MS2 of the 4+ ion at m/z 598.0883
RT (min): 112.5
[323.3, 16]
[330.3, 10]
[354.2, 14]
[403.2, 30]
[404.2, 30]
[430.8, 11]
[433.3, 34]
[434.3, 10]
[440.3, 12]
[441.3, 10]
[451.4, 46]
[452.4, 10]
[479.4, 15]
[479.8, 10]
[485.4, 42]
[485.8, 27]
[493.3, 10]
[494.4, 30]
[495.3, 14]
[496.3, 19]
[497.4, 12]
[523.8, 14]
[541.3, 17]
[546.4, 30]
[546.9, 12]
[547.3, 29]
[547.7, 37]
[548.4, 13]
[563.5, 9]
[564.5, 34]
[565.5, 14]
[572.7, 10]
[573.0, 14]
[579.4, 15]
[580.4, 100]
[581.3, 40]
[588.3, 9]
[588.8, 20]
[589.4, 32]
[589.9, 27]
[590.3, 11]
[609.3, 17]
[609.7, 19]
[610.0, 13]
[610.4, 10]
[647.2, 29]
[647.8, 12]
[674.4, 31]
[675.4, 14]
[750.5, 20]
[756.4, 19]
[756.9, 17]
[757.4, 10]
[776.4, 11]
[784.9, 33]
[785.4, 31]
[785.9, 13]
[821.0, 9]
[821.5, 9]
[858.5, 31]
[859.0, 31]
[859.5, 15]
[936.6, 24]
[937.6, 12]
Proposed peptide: (itraq8)-GALQFN(deam)SHTLHQWLK(itraq8) - 0.70; else (itraq8)-GALQFNSHTLHQ(deam)WLK(itraq8) - 0.20
Assigned peaks for the leading candidate:
  433.3 b2+
  451.4 y1+
  452.4 y1+ 13C
  485.4 y9+++
  546.4 b3+
  564.5 y2+
  565.5 y2+ 13C
  674.4 b4+
  675.4 b4+ 13C
  750.5 y3+
  756.4 b11++
  784.9 y10++
  821.5 b5+
  858.5 y11++
  936.6 b6+
  937.6 b6+ 13C

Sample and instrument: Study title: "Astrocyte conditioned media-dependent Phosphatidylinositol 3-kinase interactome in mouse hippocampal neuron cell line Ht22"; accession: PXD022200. The specimen is from Mus musculus. Conditions of this sample: strain: Ht22; material: cells; extract: PI3K p85 immunoprecipitate; mixed channels: astrocyte conditioned media x3, cell-free media x3, blocking-peptide negative control. Enzymatic digestion was performed using trypsin. Instrument used: Orbitrap Fusion. Fragmentation used: CID. Fragment masses are of low resolution, good to about 0.5 m/z.